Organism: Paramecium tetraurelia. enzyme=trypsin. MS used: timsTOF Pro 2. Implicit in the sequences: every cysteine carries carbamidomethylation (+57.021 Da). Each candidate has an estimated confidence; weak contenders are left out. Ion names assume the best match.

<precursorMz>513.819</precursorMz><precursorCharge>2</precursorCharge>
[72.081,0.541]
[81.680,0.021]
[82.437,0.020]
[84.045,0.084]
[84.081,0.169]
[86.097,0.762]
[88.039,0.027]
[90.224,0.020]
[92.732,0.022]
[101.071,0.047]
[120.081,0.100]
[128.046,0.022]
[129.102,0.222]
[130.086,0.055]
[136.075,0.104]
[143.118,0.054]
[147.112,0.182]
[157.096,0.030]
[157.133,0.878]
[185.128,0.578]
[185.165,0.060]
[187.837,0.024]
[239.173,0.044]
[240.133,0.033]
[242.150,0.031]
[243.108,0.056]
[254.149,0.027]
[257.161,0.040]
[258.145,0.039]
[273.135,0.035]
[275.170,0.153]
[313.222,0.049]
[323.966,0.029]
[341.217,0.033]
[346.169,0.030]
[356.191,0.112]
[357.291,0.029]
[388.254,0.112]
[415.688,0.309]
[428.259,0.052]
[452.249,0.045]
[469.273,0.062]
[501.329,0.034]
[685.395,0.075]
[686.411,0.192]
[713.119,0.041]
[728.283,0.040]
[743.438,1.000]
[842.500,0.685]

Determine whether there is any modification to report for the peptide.
Negative.

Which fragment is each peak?
743.44: y7, 157.13: a2, 86.10: immonium L/I, 842.50: y8, 185.13: b2, 72.08: immonium V, 129.10: y1-H2O, 686.41: y6, 147.11: y1, 84.08: immonium K-NH3, 275.17: y2, 388.25: y3, 356.19: GGQL internal, 84.05: immonium Q-NH3, 243.11: GGQ internal, 130.09: y1-NH3, 313.22: a4, 101.07: immonium Q, 257.16: y2-H2O, 258.15: y2-NH3, 341.22: b4, 242.15: QL internal, 157.10: VG internal

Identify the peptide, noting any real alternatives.
1. ALVGGQLLQK, confident, 99%

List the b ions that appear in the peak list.
b2 and b4.